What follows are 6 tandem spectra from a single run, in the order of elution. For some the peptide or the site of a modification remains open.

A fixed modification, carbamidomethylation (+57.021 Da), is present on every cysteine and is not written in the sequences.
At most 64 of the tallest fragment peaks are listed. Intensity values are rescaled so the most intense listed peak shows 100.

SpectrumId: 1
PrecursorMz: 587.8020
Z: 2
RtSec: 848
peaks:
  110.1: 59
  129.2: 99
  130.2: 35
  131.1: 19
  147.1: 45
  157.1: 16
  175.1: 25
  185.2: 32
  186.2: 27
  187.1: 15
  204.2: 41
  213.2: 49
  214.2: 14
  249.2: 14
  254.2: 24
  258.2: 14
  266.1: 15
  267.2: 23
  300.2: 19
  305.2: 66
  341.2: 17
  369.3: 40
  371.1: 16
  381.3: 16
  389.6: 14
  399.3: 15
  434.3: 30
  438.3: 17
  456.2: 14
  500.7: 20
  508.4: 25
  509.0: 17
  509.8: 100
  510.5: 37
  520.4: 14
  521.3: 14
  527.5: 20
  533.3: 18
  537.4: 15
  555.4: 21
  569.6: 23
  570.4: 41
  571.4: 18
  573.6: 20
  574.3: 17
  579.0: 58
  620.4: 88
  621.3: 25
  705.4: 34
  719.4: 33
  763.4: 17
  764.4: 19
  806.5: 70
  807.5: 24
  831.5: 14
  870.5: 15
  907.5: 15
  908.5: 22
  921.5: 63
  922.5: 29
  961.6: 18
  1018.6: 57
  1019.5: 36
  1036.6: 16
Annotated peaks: y1 +K 147.1, y2 +G 204.2, y3 +T 305.2, y4 +E 434.3, y5 +V 533.3, y5²⁺ 267.2, y6 +S 620.4, y7 +V 719.4, y8 +S 806.5, y9 +D 921.5, y10 +P 1018.6, y10²⁺ 509.8, b1 +[+27.9949]-K 157.1, b2 +P 254.2, b3 +D 369.3, b4 +S 456.2, b5 +V 555.4, b8 +SVE 870.5, b4-H2O 438.3, b5-H2O 537.4, a3 341.2, a1 or y1-H2O 129.2, prec-H2O²⁺ 579.0, y6 M+1 621.3, y8 M+1 807.5, y9 M+1 922.5, y10 M+1 1019.5
Hits: {"[+27.9949]-KPDSVSVETGK": "fairly high"}

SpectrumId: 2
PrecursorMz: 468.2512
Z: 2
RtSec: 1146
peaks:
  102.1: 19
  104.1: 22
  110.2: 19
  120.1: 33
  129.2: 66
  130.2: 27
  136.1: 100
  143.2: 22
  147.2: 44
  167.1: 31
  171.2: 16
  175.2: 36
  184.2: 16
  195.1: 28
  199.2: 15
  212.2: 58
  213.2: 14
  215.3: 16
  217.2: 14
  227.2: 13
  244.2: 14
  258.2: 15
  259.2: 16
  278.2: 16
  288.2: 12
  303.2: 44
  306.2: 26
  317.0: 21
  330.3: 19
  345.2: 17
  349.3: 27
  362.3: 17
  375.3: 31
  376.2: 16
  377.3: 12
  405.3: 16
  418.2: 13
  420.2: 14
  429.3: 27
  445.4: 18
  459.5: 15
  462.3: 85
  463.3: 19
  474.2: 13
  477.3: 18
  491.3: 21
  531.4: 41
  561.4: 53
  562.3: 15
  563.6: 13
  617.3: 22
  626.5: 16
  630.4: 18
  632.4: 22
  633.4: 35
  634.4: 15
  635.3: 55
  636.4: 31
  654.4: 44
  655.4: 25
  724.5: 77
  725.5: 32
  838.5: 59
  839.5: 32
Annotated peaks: y1 +R 175.2, y2 +K 303.2, y3 +D 418.2, y4 +I 531.4, y5 +V 630.4, b1 +[+27.9949]-N 143.2, b2 +Y 306.2, b3 +V 405.3, b5 +ID 633.4, b2-H2O 288.2, a2 278.2, prec-H2O²⁺ 459.5, Y immonium 136.1, b5 M+1 634.4
Hits: {"[+27.9949]-NYVIDKR": "fairly high"}

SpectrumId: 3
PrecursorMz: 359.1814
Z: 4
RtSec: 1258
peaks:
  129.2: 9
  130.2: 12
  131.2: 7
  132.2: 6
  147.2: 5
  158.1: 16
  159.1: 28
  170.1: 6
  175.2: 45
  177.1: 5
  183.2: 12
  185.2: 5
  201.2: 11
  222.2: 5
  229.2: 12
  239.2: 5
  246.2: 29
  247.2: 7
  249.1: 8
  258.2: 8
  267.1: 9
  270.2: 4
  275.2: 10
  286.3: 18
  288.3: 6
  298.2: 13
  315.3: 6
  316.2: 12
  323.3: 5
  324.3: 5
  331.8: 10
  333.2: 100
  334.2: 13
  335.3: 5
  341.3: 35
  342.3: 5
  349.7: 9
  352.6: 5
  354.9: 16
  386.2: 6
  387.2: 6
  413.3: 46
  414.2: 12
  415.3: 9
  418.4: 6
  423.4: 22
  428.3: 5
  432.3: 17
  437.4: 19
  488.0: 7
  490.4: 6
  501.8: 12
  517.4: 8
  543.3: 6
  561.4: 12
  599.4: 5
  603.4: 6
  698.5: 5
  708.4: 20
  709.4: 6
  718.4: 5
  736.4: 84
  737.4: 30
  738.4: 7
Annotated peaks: y1 +R 175.2, y2 +A 246.2, y3 +S 333.2, y4 +V 432.3, y5 +E 561.4, y6 +H 698.5, y6²⁺ 349.7, y7²⁺ +H 418.4, b2 +[+27.9949]-LR 298.2, b3 +D 413.3, b4 +W 599.4, b5 +H 736.4, b6²⁺ +H 437.4, b7²⁺ +E 501.8, y1-NH3 158.1, y2-NH3 229.2, y3-H2O 315.3, y3-NH3 316.2, a2 270.2, prec-H2O⁴⁺ 354.9, W immonium 159.1, b3 M+1 414.2, b5 M+1 737.4
Hits: {"[+27.9949]-LRDWHHEVSAR": "fairly high"}

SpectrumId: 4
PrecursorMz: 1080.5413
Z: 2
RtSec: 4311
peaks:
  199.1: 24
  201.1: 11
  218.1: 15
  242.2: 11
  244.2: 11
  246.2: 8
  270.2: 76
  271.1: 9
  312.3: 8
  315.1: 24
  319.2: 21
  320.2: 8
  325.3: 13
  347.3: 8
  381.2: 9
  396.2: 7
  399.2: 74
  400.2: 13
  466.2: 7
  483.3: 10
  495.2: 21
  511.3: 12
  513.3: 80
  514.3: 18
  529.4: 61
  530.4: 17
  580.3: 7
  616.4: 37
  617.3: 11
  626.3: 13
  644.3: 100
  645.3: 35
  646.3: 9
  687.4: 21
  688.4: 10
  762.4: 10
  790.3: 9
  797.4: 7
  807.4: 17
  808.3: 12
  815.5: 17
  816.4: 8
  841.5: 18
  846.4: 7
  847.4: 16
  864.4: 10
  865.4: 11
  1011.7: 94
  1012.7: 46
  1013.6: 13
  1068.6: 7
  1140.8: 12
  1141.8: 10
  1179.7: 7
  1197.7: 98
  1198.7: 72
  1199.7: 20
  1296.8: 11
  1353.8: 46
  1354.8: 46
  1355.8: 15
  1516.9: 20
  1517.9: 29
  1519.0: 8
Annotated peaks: y2 +AK 218.1, y3 +T 319.2, y5 +PI 529.4, y6 +S 616.4, y7 +A 687.4, y8 +Q 815.5, y10 +PV 1011.7, y11 +E 1140.8, y12 +G 1197.7, y13 +V 1296.8, y14 +G 1353.8, y15 +Y 1516.9, b2 +[+27.9949]-VA 199.1, b3 +A 270.2, b4 +E 399.2, b5 +N 513.3, b6 +M 644.3, b7 +Y 807.4, b8 +G 864.4, y2-NH3 201.1, y5-H2O 511.3, y8-H2O 797.4, y12-H2O 1179.7, b4-H2O 381.2, b5-H2O 495.2, b6-H2O 626.3, b7-NH3 790.3, b8-H2O 846.4, b8-NH3 847.4, a3 242.2, b4 M+1 400.2, b5 M+1 514.3, y5 M+1 530.4, y6 M+1 617.3, b6 M+1 645.3, y7 M+1 688.4, y8 M+1 816.4, y10 M+1 1012.7, y11 M+1 1141.8, y12 M+1 1198.7, y14 M+1 1354.8
Hits: {"[+27.9949]-VAAENMYGVGEPVQASPITAK": "fairly high"}

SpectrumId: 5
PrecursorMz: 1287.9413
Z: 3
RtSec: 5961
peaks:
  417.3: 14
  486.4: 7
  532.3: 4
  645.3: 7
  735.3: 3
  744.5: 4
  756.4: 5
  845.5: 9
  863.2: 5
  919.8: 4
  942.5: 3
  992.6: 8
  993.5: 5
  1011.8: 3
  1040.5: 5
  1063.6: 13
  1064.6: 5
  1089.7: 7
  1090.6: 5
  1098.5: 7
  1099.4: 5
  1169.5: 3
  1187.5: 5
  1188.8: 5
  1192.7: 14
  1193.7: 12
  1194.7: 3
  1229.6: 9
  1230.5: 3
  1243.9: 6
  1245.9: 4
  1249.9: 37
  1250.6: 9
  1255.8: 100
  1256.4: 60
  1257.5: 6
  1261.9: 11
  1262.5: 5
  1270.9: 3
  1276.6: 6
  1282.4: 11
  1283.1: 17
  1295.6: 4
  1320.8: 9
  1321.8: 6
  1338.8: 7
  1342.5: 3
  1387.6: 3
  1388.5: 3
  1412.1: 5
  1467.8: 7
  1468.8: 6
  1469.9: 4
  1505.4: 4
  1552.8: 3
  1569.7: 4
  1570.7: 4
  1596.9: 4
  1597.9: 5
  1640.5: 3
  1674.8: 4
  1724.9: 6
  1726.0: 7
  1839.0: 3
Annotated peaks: y3 +QNR 417.3, y4 +D 532.3, y5 +I 645.3, y6 +V 744.5, y7 +T 845.5, y8 +F 992.6, y9 +A 1063.6, y10 +E 1192.7, y11 +K 1320.8, y12 +F 1467.8, y13 +E 1596.9, y14 +Q 1724.9, y20²⁺ 1229.6, b4 486.4, b10 1040.5, b11 +F 1187.5, b14 +SMF 1552.8, b8-H3PO4 756.4, b10-H3PO4 942.5, b12-H2O 1256.4, b13-H2O 1387.6, b15-H3PO4 1569.7, prec-H2O³⁺ 1282.4, y8 M+1 993.5, y9 M+1 1064.6, y10 M+1 1193.7, y11 M+1 1321.8, y12 M+1 1468.8, b15-H3PO4 M+1 1570.7, y13 M+1 1597.9, y14 M+1 1726.0
Hits: {"RTVEGGSS[+79.9663]SVFSMFDQTQIQEFKEAFTVIDQNR": "low", "RTVEGGS[+79.9663]SSVFSMFDQTQIQEFKEAFTVIDQNR": "very low", "RTVEGGSSS[+79.9663]VFSMFDQTQIQEFKEAFTVIDQNR": "very low"}

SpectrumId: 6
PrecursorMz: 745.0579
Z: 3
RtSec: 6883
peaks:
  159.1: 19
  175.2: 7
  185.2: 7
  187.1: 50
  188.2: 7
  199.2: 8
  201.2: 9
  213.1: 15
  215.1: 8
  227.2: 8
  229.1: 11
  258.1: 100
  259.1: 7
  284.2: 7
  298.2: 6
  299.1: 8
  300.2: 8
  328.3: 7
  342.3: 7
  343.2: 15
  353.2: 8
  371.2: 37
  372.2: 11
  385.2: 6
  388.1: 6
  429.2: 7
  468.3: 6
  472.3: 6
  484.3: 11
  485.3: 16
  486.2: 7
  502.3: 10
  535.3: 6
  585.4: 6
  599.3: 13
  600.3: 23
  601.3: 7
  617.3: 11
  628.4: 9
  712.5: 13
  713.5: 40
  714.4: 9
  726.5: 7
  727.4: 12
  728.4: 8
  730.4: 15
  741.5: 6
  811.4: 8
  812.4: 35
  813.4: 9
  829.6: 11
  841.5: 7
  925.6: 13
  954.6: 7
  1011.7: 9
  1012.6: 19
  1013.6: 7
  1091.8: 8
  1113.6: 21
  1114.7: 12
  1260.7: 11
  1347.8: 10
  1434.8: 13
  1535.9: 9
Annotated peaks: none
Hits: none found

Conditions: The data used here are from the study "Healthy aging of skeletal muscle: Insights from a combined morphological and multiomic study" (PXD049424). The sample derives from Homo sapiens. Cryosections lysed in SDS buffer with sonication, reduced (TCEP), alkylated (IAA), S-Trap trypsin digestion; nano-LC C18 120 min gradient, DIA acquisition on Orbitrap with iRT standards; MaxQuant library-based LFQ. Sample conditions: material: skeletal muscle biopsy; clinical group: healthy (no neuromuscular disorder); extract: whole tissue protein lysate, tryptic digest. Proteins were proteolysed with trypsin. Fragmentation: HCD; instrument: Orbitrap Fusion Lumos. The fragment scans are low resolution (about ±0.5 m/z).